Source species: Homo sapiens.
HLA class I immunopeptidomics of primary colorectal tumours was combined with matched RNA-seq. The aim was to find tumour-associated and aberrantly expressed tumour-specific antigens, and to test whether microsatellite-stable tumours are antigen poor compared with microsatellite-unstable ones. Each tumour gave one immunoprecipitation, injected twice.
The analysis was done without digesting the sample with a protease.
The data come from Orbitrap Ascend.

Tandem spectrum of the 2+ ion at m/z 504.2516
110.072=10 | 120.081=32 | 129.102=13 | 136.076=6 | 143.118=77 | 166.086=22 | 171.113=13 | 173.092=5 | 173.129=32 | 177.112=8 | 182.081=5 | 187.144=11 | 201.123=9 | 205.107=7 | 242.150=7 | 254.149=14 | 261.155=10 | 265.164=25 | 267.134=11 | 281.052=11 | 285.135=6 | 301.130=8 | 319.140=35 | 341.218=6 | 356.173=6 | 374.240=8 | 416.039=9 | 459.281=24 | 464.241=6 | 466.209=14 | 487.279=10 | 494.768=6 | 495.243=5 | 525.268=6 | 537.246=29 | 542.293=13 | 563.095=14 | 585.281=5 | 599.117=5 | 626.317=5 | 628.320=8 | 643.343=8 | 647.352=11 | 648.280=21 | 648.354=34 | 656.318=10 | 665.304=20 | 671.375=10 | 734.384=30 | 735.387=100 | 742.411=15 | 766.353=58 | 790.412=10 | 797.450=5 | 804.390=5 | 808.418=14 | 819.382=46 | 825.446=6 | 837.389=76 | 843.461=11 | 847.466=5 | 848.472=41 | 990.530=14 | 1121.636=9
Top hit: GLATQAFHY
Estimated confidence: secure, 99%
Modifications: none; Molecular formula: C47H66N12O13; Precursor mass error: +1.4 ppm; Share of listed intensity explained: 46%; Bonds covered: 7 of 8; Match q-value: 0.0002; Taxon: Homo sapiens; Residues the ladder does not order: G1-L2
Peak labels: 182.081 y(1) | 319.140 y(2) | 466.209 y(3) | 537.246 y(4) | 665.304 y(5) | 766.353 y(6) | 837.389 y(7) | 171.113 b(2) | 242.150 b(3) | 542.293 b(6) | 301.130 y(2)-H2O | 648.280 y(5)-NH3 | 819.382 y(7)-H2O | 525.268 b(6)-NH3 | 808.418 b(8)-H2O | 143.118 a(2) | 495.243 prec-H2O 2+ | 173.092 internal AT | 285.135 internal FH | 356.173 internal AFH | 110.072 Imm-H | 120.081 Imm-F | 136.076 Imm-Y
Probably co-isolated: GTLSSWNLK (2+, m/z 503.27): 374.240 y(3) | 647.352 y(5) | 734.384 y(6) | 847.466 y(7)